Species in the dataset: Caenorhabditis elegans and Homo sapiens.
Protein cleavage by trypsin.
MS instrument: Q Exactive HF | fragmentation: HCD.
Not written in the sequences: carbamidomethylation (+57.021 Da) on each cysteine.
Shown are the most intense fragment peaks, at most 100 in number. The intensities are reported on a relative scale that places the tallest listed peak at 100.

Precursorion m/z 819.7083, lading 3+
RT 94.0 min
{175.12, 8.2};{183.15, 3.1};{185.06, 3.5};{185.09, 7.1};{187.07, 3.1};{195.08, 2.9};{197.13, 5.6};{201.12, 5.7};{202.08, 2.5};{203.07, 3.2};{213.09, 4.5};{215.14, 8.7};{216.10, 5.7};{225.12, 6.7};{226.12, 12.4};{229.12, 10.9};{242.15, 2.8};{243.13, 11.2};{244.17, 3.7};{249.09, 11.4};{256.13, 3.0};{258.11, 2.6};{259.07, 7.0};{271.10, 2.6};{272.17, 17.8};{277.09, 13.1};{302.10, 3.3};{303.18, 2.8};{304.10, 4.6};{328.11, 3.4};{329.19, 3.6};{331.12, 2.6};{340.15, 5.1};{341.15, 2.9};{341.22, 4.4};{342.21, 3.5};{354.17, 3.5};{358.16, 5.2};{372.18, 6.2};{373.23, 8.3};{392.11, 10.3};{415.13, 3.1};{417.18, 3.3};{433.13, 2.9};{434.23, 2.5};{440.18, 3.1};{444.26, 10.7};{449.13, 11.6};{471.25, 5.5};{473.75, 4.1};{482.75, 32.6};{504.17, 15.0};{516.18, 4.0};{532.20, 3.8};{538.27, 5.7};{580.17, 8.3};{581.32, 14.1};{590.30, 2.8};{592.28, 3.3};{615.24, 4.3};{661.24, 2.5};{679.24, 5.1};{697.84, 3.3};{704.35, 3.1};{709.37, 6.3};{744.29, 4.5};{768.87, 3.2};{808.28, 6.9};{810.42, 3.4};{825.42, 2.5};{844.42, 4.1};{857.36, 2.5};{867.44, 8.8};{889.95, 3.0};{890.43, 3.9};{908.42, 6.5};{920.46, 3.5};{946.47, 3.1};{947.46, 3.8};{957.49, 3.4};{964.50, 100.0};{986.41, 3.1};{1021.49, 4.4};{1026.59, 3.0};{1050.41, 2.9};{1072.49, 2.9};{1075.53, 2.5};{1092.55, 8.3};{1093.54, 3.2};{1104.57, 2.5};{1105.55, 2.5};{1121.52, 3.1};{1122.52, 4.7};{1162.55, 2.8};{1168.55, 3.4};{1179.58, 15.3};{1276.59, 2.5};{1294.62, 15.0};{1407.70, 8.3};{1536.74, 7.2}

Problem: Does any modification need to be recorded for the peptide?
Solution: Yes. Modification(s): oxidation on M1.

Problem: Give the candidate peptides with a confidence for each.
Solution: M[+15.9949]EDGMVEIELDSQPGTQHATPR (0.99)

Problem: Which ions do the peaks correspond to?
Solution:
y1 175.12
internal DS-H2O 185.06
internal VE-CO 201.12
internal DS 203.07
b2-CH4SO 213.09
internal EI-CO 215.14
internal SQ 216.10
internal EI-H2O 225.12
internal QP 226.12
internal VE 229.12
internal EI 243.13
a2 249.09
internal PGT 256.13
b2-H2O 259.07
y2 272.17
b2 277.09
internal EDG 302.10
internal DGM 304.10
b3-CH4SO 328.11
internal DSQ 331.12
internal ELD-H2O 340.15
internal EIE-H2O 354.17
internal ELD 358.16
internal EIE 372.18
b3 392.11
internal GMVE 417.18
y8++ 434.23
y4 444.26
b4 449.13
y9-H2O++ 473.75
y9++ 482.75
b5-CH4SO 516.18
y10-NH3++ 538.27
b5 580.17
y5 581.32
y11++ 590.30
internal PGTQHA 592.28
b6-CH4SO 615.24
b6-H2O 661.24
b6 679.24
y13++ 704.35
y6 709.37
b7-CH4SO 744.29
y14++ 768.87
b7 808.28
y7 810.42
y15++ 825.42
y8 867.44
y9-NH3 947.46
y9 964.50
b9-CH4SO 986.41
b9 1050.41
y10-NH3 1075.53
y10 1092.55
y11-NH3 1162.55
y11 1179.58
y12-H2O 1276.59
y12 1294.62
y13 1407.70
y14 1536.74